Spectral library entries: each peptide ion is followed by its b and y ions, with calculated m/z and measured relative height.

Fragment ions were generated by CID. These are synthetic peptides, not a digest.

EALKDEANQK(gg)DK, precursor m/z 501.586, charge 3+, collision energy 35
(147.113 10) y1
(201.087 7) b2
(252.642 12) y3^2+
(262.140 78) y2
(279.150 3) b5^2+
(314.171 5) b3
(316.672 29) y4^2+
(373.693 69) y5^2+
(379.190 4) b7^2+
(409.212 53) y6^2+
(436.211 31) b8^2+
(442.266 13) b4
(473.733 69) y7^2+
(504.278 59) y3
(531.247 18) y8^2+
(557.293 13) b5
(595.294 49) y9^2+
(621.310 12) b10^2+
(632.336 61) y4
(651.836 64) y10^2+
(678.823 35) b11^2+
(686.336 100) b6
(687.355 23) y11^2+
(746.379 20) y5
(757.373 6) b7
(871.416 2) b8
(999.474 4) b9

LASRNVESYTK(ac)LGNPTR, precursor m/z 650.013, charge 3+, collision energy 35
(276.167 1) y2
(329.188 1) y6^2+
(373.219 32) y3
(385.711 1) b7^2+
(414.240 3) y7^2+
(429.227 1) b8^2+
(464.764 5) y8^2+
(487.262 31) y4
(510.759 2) b9^2+
(544.284 100) y5
(546.296 9) y9^2+
(561.283 4) b10^2+
(589.812 3) y10^2+
(641.373 9) b6
(657.368 25) y6
(702.878 84) b12^2+
(703.867 14) y12^2+
(731.388 39) b13^2+
(770.416 8) b7
(788.410 46) b14^2+
(827.473 9) y7
(836.936 3) b15^2+
(857.448 3) b8
(882.455 2) y15^2+
(887.460 10) b16^2+
(917.974 3) y16^2+
(928.521 5) y8
(1020.511 3) b9
(1121.559 4) b10
(1291.664 2) b11

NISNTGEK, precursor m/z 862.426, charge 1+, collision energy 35
(276.155 2) y2
(315.166 3) b3
(333.177 10) y3
(429.209 3) b4
(434.225 34) y4
(530.257 17) b5
(548.267 28) y5
(587.278 14) b6
(635.299 100) y6
(716.321 48) b7
(748.384 18) y7

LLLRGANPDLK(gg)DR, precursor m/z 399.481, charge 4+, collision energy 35
(175.119 3) y1
(227.175 12) b2
(266.646 4) y3^2+
(286.487 2) y6^3+
(290.146 8) y2
(323.188 18) y4^2+
(324.502 1) y7^3+
(367.188 2) y9^3+
(369.735 4) b7^2+
(380.701 5) y5^2+
(418.261 2) b8^2+
(419.222 9) y10^3+
(429.227 11) y6^2+
(435.926 5) b11^3+
(456.916 100) y11^3+
(474.268 1) b12^3+
(475.775 18) b9^2+
(494.611 45) y12^3+
(532.284 12) y3
(645.368 5) y4
(738.462 4) b7

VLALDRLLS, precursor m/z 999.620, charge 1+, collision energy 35
(397.281 2) b4
(488.319 50) y4
(512.308 3) b5
(603.346 3) y5
(668.409 35) b6
(716.430 2) y6
(781.493 23) b7
(787.467 6) y7
(894.577 100) b8
(900.551 3) y8

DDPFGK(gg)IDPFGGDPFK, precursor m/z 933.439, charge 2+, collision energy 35
(391.234 11) y3
(475.182 1) b4
(506.261 1) y4
(532.204 2) b5
(563.282 1) y5
(620.304 4) y6
(667.841 1) y11^2+
(696.351 5) y12^2+
(767.372 1) y7
(769.886 2) y13^2+
(774.342 7) b6
(818.412 100) y14^2+
(860.386 1) b15^2+
(864.425 40) y8
(875.925 8) y15^2+
(887.426 10) b7
(979.452 22) y9
(1002.453 15) b8
(1092.536 19) y10
(1246.574 4) b10
(1303.595 1) b11
(1334.674 4) y11
(1360.617 1) b12
(1391.695 7) y12
(1475.644 8) b13
(1719.765 1) b15

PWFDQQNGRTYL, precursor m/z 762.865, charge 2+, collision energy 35
(284.139 59) b2
(295.165 4) y2
(396.213 3) y3
(431.208 19) b3
(546.235 79) b4
(547.765 2) y9^2+
(552.314 12) y4
(565.262 30) b9^2+
(609.336 42) y5
(615.786 60) b10^2+
(621.299 3) y10^2+
(674.293 32) b5
(697.318 100) b11^2+
(714.339 21) y11^2+
(723.378 50) y6
(802.352 14) b6
(851.437 29) y7
(916.395 8) b7
(973.416 2) b8
(979.496 75) y8
(1094.522 55) y9
(1129.517 26) b9
(1230.565 8) b10
(1241.591 97) y10
(1427.670 7) y11

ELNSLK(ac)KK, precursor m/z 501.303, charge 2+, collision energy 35
(147.113 14) y1
(243.134 12) b2
(275.208 10) y2
(323.218 8) y5^2+
(357.177 13) b3
(364.203 2) b6^2+
(380.240 47) y6^2+
(428.250 18) b7^2+
(436.782 100) y7^2+
(444.209 29) b4
(445.313 37) y3
(557.293 5) b5
(558.397 20) y4
(645.429 27) y5
(727.398 7) b6
(759.472 75) y6
(855.493 25) b7
(872.556 10) y7